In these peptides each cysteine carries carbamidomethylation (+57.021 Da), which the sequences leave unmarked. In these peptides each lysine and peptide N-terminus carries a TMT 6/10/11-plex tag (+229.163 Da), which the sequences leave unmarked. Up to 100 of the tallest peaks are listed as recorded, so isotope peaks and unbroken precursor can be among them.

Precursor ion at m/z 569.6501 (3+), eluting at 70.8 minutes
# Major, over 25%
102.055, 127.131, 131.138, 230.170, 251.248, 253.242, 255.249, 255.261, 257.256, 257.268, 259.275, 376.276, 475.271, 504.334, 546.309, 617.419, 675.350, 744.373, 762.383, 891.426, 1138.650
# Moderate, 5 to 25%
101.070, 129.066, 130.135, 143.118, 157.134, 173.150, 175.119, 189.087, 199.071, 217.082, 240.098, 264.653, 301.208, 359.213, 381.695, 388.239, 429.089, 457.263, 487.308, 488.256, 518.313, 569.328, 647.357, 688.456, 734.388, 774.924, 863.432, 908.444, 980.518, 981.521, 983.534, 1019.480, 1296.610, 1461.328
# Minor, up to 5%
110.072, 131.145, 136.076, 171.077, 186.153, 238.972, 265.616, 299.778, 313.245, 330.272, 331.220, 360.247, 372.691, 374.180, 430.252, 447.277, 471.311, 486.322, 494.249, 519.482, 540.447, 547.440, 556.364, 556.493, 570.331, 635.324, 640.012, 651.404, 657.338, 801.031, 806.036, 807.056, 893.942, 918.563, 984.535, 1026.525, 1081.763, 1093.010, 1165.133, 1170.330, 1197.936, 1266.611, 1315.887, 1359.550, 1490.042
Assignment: ASSAESEQALQK [0.99]
Formula: C66[13C]8H125N17[15N]2O26 | Theoretical neutral mass: 1705.9252 Da | Precursor mass error: +1.9 ppm | Explained intensity: 53% | Bonds covered: 11 of 11 | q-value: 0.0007 | Measured neutral mass: 1705.928 Da | Cleavage: one end was not made by the enzyme | Order not shown by the fragments: none
Peak annotations: {"675.35": "b_5", "504.33": "y_2", "230.17": "cleaved tag", "376.28": "y_1", "546.31": "b_4", "762.38": "b_6", "891.43": "b_7", "475.27": "b_3", "617.42": "y_3", "127.13": "reporter", "744.37": "b_6-18", "131.14": "reporter", "102.06": "immonium E", "647.36": "a_5", "688.46": "y_4", "101.07": "immonium Q", "487.31": "y_2-17", "863.43": "a_7", "130.14": "reporter", "518.31": "a_4", "388.24": "b_2", "734.39": "a_6", "301.21": "b_1", "457.26": "b_3-18", "1019.48": "b_8", "447.28": "a_3", "486.32": "y_2-18", "360.25": "a_2", "131.15": "reporter", "657.34": "b_5-18"}

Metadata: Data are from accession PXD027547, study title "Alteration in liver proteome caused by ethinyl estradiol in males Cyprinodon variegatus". The biological material was derived from Cyprinodon variegatus. Protein cleavage by trypsin. MS/MS acquired on LTQ Orbitrap Elite.